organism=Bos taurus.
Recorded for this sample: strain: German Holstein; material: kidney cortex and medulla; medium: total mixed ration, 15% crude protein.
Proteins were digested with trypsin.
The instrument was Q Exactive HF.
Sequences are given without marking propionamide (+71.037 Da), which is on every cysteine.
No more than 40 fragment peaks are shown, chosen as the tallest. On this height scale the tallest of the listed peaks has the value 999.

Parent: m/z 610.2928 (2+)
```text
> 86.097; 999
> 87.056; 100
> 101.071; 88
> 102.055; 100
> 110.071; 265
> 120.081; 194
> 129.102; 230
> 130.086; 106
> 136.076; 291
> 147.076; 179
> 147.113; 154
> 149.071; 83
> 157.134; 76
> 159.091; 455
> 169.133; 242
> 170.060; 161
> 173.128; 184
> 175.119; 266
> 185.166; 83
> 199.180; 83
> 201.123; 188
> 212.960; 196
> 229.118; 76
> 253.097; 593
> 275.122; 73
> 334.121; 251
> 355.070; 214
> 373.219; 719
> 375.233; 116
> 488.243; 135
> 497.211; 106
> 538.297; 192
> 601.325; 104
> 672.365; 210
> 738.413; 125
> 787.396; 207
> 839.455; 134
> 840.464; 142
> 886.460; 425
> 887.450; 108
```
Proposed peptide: WM[Oxidation]VDAIDPTR - 99%
Modified residues: oxidation on M2 | Molecular formula: C53H82N14O17S | Error: +0.6 ppm | Share of listed intensity explained: 47% | Backbone bonds with an ion: 7 of 9 | Taxon: Bos taurus | Precursor neutral mass: 1218.571 Da
Fragment matches:
y1: 175.12
y3: 373.22
y4: 488.24
y5: 601.33
y6: 672.37
y7: 787.40
y8: 886.46
b2: 334.12
internal ID-CO: 201.12
internal ID: 229.12
immonium L/I: 86.10
immonium W: 159.09